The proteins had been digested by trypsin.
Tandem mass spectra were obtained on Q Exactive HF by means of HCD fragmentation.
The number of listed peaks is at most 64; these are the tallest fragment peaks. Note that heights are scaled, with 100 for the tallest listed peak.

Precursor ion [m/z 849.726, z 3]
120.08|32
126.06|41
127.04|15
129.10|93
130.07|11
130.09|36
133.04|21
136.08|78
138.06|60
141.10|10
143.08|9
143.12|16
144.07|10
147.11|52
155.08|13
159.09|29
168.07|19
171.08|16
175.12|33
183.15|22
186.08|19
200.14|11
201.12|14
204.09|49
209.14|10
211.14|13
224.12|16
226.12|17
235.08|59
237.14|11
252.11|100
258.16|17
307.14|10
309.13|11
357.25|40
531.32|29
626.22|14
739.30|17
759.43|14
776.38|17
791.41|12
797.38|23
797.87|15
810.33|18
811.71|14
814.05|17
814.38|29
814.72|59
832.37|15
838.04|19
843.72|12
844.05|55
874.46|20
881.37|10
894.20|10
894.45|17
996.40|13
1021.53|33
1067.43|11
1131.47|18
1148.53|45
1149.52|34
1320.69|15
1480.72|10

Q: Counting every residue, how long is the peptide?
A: The peptide is 24 residues long.

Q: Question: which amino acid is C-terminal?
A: K = lysine.

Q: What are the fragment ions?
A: 147.11 = y1 +K, 357.25 = y3 +PI, 531.32 = y5 +SS, 759.43 = y7 +ID, 874.46 = y8 +D, 1021.53 = y9 +F, 1320.69 = y12 +GNK, 1480.72 = y13 +C[Carbamidomethyl], 776.38 = y14^2 +A, 1148.53 = y22^2, 811.71 = y23^3 +H, 252.11 = b2 +NH, 309.13 = b3 +G, 626.22 = b6 +SDD, 739.30 = b7 +L, 810.33 = b8 +A, 881.37 = b9 +A, 996.40 = b10 +D, 1067.43 = b11 +A, 129.10 = y1-H2O, 130.09 = y1-NH3, 235.08 = b2-NH3, 224.12 = a2, 843.72 = p-H2O^3, 844.05 = p-NH3^3, 143.08 = AA internal, 183.15 = PI-CO internal, 211.14 = PI internal, 120.08 = immonium F, 133.04 = immonium C(cam)

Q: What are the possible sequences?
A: NHGSDDLAADAC[Carbamidomethyl]GNKFDIDSSPIK
Est. probability: 99%